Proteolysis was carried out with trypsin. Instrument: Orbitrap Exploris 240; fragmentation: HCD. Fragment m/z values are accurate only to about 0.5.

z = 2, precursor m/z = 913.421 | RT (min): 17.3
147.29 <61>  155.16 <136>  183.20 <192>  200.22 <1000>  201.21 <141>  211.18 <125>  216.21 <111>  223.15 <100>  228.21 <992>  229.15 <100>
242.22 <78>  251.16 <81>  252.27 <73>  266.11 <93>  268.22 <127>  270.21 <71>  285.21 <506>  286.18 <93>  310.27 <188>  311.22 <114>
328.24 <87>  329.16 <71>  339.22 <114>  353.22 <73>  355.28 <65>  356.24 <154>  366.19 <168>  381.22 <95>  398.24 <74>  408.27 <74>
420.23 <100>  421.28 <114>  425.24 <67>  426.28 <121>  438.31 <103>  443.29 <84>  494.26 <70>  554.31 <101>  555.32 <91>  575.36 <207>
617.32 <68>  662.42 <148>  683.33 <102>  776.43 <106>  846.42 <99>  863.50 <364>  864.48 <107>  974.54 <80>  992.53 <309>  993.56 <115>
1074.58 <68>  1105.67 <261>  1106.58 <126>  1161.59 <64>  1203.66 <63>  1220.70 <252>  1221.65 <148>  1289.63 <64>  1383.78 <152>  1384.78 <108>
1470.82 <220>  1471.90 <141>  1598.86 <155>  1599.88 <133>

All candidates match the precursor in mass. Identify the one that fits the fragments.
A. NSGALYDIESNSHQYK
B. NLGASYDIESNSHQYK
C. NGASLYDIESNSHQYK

Option B. b and y ions that find a matching peak: 12 for A, 17 for B and 12 for C.

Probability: 0.99
Explained peaks: {"147.29": "y_1", "200.22": "a_2", "211.18": "b_2-NH3", "228.21": "b_2", "268.22": "b_3-NH3", "285.21": "b_3", "310.27": "y_2", "328.24": "a_4", "339.22": "b_4-NH3", "356.24": "b_4", "420.23": "y_3-H2O", "421.28": "y_3-NH3", "425.24": "b_5-H2O", "426.28": "b_5-NH3", "438.31": "y_3", "443.29": "b_5", "575.36": "y_4", "662.42": "y_5", "776.43": "y_6", "846.42": "y_7-NH3", "863.50": "y_7", "864.48": "y_7 isotope", "974.54": "y_8-H2O", "992.53": "y_8", "993.56": "y_8 isotope", "1105.67": "y_9", "1106.58": "y_9 isotope", "1203.66": "y_10-NH3", "1220.70": "y_10", "1221.65": "y_10 isotope", "1383.78": "y_11", "1384.78": "y_11 isotope", "1470.82": "y_12", "1471.90": "y_12 isotope", "1598.86": "y_14", "1599.88": "y_14 isotope"}